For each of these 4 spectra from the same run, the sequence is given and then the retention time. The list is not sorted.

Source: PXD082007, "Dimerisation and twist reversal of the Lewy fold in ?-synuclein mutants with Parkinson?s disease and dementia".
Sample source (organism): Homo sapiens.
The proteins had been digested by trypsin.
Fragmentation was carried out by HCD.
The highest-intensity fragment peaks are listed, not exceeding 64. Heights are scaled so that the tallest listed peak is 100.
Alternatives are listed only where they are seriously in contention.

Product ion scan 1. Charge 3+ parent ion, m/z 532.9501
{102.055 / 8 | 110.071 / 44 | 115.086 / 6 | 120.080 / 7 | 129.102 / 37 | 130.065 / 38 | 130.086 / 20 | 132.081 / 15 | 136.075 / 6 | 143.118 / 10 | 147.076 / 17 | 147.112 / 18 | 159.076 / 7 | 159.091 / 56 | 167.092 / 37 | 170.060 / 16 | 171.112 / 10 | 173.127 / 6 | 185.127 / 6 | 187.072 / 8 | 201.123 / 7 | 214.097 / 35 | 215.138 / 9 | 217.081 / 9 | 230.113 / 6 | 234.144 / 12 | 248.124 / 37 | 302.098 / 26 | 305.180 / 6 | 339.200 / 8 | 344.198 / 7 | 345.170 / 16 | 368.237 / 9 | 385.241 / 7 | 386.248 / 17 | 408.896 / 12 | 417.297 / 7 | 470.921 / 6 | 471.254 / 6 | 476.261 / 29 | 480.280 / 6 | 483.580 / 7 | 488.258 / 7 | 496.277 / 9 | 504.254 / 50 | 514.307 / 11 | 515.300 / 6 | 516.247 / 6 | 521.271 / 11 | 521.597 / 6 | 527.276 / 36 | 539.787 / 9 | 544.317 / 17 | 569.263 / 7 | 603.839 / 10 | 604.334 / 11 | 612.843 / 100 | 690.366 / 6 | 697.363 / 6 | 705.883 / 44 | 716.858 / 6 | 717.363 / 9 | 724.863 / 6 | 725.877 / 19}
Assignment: WWHQRIKEQASK, very high
Ion assignments: 102.055 = imm. E; 110.071 = imm. H; 129.102 = y1-H2O; 130.086 = y1-NH3; 147.112 = y1; 159.076 = int. AS; 159.091 = imm. W; 234.144 = y2; 305.180 = y3; 345.170 = a2; 408.896 = y10+++; 470.921 = y11+++; 471.254 = y11+++ iso1; 480.280 = y8++; 527.276 = precursor-NH3+++; 544.317 = y9++; 603.839 = y10-H2O++; 604.334 = y10-NH3++; 612.843 = y10++; 690.366 = y6; 697.363 = y11-NH3++; 705.883 = y11++; 716.858 = b11-H2O++; 717.363 = b11-NH3++; 725.877 = b11++
Recorded at 42.0 min

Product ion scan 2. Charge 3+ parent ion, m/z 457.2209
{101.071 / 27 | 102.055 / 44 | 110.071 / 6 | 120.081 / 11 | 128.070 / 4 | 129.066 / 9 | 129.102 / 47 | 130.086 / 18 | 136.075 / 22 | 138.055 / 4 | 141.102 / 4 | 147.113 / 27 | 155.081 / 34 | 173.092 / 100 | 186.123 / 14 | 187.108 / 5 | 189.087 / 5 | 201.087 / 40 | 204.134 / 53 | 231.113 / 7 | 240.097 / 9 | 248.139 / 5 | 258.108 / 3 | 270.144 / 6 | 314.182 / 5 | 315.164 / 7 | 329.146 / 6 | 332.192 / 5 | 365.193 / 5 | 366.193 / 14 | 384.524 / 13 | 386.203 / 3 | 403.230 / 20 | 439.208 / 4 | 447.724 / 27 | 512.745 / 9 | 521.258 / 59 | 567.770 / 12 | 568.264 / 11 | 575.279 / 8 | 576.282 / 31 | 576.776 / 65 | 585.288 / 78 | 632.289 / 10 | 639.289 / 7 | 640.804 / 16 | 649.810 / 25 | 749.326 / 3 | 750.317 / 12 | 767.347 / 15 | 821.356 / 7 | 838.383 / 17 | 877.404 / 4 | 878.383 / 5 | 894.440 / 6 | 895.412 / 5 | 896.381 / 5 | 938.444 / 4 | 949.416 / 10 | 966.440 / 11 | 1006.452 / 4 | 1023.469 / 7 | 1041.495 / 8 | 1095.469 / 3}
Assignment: AEQFYRGDAQGK, very high
Ion assignments: 101.071 = imm. Q; 102.055 = imm. E; 120.081 = imm. F; 129.102 = y1-H2O; 130.086 = y1-NH3; 136.075 = imm. Y; 147.113 = y1; 173.092 = a2; 186.123 = y2-H2O; 187.108 = y2-NH3; 201.087 = b2; 204.134 = y2; 240.097 = int. EQ-H2O; 258.108 = int. EQ; 314.182 = y3-H2O; 315.164 = y3-NH3; 329.146 = b3; 332.192 = y3; 366.193 = y7++; 386.203 = y4-NH3; 403.230 = y4; 439.208 = y8-NH3++; 447.724 = y8++; 512.745 = y9-NH3++; 521.258 = y9++; 575.279 = y6; 576.282 = y10-H2O++; 576.776 = y10-NH3++; 585.288 = y10++; 640.804 = y11-H2O++; 649.810 = y11++; 894.440 = y8; 949.416 = b8-H2O
Recorded at 23.0 min

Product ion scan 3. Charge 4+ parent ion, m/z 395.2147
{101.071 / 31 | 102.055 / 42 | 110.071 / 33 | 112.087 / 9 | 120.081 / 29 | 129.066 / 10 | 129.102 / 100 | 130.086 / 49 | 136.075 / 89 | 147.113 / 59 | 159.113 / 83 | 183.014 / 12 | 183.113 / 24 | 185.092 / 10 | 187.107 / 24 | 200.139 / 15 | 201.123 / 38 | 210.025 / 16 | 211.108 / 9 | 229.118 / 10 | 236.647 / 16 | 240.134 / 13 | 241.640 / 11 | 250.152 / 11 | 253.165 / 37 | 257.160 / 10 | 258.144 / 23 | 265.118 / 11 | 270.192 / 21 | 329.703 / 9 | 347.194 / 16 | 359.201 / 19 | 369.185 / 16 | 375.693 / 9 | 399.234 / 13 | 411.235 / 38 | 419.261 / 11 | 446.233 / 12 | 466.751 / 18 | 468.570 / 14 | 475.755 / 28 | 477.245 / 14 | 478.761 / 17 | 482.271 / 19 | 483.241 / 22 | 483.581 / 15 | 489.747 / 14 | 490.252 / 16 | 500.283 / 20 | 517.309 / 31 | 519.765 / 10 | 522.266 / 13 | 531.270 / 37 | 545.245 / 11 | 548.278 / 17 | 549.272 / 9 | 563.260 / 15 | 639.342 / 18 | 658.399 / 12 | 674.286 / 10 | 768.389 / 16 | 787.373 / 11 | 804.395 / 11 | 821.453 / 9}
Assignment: LRETQEYNRIQK, very high
Ion assignments: 101.071 = imm. Q; 102.055 = imm. E; 112.087 = imm. R-NH3; 129.102 = y1-H2O; 130.086 = y1-NH3; 136.075 = imm. Y; 147.113 = y1; 241.640 = b4-H2O++; 253.165 = b2-NH3; 257.160 = y2-H2O; 258.144 = y2-NH3; 270.192 = b2; 329.703 = y5++; 399.234 = b3; 411.235 = y6++; 466.751 = y7-H2O++; 475.755 = y7++; 482.271 = b4-H2O; 500.283 = b4; 531.270 = y8-NH3++; 563.260 = int. EYNR; 658.399 = y5
Recorded at 23.1 min

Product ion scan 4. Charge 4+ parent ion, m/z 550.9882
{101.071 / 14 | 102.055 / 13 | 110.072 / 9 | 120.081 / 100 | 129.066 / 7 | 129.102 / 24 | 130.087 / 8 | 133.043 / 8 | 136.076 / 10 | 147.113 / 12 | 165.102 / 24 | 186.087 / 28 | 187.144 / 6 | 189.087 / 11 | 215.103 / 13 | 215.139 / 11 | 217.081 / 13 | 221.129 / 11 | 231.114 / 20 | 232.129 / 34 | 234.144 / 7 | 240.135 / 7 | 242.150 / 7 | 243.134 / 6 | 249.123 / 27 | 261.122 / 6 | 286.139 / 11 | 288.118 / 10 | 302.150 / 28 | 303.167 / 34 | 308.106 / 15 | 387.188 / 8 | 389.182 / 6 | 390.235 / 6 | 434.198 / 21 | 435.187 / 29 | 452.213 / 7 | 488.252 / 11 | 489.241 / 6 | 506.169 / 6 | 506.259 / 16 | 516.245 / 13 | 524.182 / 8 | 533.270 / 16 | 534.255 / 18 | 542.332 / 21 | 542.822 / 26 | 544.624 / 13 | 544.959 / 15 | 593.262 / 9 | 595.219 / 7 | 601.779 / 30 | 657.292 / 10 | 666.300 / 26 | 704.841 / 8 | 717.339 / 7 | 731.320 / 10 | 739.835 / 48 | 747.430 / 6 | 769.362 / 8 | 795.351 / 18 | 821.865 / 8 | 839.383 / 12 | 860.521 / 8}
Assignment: FC[Carbamidomethyl]SEAQFEC[Carbamidomethyl]QNHRC[Carbamidomethyl]ISK, very high
Ion assignments: 101.071 = imm. Q; 102.055 = imm. E; 110.072 = imm. H; 120.081 = imm. F; 129.102 = y1-H2O; 130.087 = y1-NH3; 133.043 = imm. C(cam); 147.113 = y1; 234.144 = y2; 288.118 = int. SEA; 308.106 = b2; 506.169 = b4-H2O; 524.182 = b4; 593.262 = y9-NH3++; 595.219 = b5; 601.779 = y9++; 657.292 = y10-H2O++; 666.300 = y10++; 731.320 = y11-NH3++; 739.835 = y11++; 795.351 = y12-NH3++; 839.383 = y13++
Recorded at 48.3 min